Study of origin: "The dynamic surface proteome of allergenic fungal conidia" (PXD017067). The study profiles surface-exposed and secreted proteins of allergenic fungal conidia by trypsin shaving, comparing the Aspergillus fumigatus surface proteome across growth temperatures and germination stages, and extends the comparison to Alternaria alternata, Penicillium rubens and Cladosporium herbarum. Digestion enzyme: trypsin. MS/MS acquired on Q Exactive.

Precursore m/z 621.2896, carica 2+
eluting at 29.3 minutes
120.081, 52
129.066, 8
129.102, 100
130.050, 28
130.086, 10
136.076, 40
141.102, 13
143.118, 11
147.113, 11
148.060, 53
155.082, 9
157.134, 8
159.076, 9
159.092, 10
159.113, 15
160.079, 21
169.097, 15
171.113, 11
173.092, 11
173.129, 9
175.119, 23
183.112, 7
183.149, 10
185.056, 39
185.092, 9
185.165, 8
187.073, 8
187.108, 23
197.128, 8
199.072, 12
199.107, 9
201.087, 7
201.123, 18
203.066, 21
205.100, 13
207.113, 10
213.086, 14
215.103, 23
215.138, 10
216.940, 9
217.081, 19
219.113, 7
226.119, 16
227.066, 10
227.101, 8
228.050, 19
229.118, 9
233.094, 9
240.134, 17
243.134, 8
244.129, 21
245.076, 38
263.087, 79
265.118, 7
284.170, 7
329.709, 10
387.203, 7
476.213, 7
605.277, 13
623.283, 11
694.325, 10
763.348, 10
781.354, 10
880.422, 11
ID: MTDKFASVVDE
Certainty: 0.99
Elemental formula: C53H84N12O20S; Share of listed intensity explained: 32%; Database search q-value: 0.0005; Residues the ladder does not order: M1-T2, D3-K4
Assigned peaks: y1 = 148.060, y2 = 263.087, b2 = 233.094, b4 = 476.213, b5 = 623.283, b6 = 694.325, b7 = 781.354, b8 = 880.422, y1-H2O = 130.050, y2-H2O = 245.076, b5-H2O = 605.277, b7-H2O = 763.348, a2 = 205.100, imm(F) = 120.081